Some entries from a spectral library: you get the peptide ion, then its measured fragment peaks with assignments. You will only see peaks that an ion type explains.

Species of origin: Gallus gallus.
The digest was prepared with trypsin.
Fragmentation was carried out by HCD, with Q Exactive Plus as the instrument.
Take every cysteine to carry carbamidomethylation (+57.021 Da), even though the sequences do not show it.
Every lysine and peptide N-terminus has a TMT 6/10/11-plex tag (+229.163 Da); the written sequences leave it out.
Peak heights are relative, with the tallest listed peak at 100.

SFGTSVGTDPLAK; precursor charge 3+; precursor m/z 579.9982
183.149(31) (internal-PL-28)
211.144(10) (internal-PL)
230.170(50) (whole tag)
317.203(9) (b1)
329.229(22) (y4(2+))
376.276(41) (y1)
447.312(100) (y2)
464.272(8) (b2)
521.292(12) (b3)
560.396(38) (y3)
594.347(6) (a4)
604.330(8) (b4-18)
622.341(21) (b4)
657.448(72) (y4)
681.379(9) (a5)
691.363(30) (b5-18)
709.370(51) (b5)
772.478(6) (y5)
780.449(7) (a6)
790.431(6) (b6-18)
808.437(15) (b6)
865.464(14) (b7)
1063.517(6) (b9-18)
1081.536(19) (b9)
Probability correct: 99%

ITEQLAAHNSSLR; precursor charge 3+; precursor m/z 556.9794
101.071(17) (Q immonium)
110.071(91) (H immonium)
158.092(7) (y1-17)
175.119(27) (y1)
209.104(13) (internal-AH)
230.170(38) (whole tag)
252.108(8) (internal-HN)
315.259(8) (a1)
343.253(16) (b1)
357.187(38) (y6(2+))
375.235(7) (y3)
392.709(10) (y7(2+))
426.292(7) (b2-18)
428.225(7) (y8(2+))
444.304(18) (b2)
462.264(21) (y4)
559.284(7) (y5-17)
573.343(59) (b3)
576.310(61) (y5)
701.401(100) (b4)
713.369(47) (y6)
784.406(43) (y7)
814.486(29) (b5)
855.440(36) (y8)
885.526(32) (b6)
968.524(9) (y9)
Probability correct: 99%